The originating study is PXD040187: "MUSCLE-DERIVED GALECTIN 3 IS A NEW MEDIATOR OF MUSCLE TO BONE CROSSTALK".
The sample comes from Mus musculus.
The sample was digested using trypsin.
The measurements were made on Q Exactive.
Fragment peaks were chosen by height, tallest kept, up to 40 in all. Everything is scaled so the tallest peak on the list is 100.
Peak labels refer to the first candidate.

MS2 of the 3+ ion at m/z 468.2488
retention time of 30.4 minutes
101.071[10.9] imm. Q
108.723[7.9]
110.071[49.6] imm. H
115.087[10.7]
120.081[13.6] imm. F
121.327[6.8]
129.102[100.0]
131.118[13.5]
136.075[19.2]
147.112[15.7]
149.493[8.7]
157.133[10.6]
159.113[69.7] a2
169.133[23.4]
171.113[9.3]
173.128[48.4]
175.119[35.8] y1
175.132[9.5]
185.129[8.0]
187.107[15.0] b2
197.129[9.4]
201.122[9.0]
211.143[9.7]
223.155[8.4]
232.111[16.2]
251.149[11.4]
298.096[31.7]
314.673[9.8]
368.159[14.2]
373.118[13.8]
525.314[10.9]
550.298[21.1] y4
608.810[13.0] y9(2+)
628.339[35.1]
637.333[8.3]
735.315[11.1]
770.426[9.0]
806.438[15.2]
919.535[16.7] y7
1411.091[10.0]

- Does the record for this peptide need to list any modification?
  Yes, namely carbamidomethylation on C3.

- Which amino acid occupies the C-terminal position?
  The residue is arginine (R).

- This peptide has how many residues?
  11 residues.

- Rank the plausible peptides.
  * SVC(cam)HLQKVFER	98%

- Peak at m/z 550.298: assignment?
  Ion: y4. m/z: 550.298. Corresponds to the last 4 residues (VFER), charge 1+.